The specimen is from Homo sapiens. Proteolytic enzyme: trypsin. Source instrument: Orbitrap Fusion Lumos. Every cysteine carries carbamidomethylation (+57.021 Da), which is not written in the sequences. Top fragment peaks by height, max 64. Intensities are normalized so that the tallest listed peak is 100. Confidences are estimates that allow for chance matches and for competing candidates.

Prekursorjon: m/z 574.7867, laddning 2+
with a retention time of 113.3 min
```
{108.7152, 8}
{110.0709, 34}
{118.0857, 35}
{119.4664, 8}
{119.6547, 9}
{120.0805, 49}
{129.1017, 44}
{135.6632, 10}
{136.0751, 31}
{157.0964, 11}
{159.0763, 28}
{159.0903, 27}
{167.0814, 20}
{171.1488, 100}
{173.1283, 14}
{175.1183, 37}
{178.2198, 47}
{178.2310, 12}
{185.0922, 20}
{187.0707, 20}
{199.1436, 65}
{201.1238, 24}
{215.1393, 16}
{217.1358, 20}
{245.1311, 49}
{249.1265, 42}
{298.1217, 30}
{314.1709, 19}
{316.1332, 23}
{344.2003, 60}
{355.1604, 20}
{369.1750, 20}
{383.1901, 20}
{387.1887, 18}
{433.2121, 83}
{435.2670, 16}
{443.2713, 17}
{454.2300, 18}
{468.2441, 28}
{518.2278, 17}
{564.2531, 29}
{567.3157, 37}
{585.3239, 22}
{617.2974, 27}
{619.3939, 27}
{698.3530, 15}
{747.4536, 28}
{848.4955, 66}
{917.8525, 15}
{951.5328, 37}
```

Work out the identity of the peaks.
y1 +V 118.0857, y2 +M 249.1265, y4 +PS 433.2121, y5 +M 564.2531, b2 +VV 199.1436, b3 +D 314.1709, b6 +ASI 585.3239, b5-H2O 454.2300, b6-H2O 567.3157, b7-H2O 698.3530, a2 171.1488, int(MPS-H2O) 298.1217, int(MPS) 316.1332, int(DASI) 387.1887

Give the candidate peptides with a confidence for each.
VVDASIMPSMV - almost certain

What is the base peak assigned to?
At m/z 171.1488: a2, corresponding to the first 2 residues (VV), charge 1+, minus CO.

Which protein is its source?
Choline dehydrogenase, mitochondrial (CHDH, Q8NE62), residues 542 to 552.

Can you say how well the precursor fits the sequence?
Computed m/z 574.7881, giving -2.5 ppm error.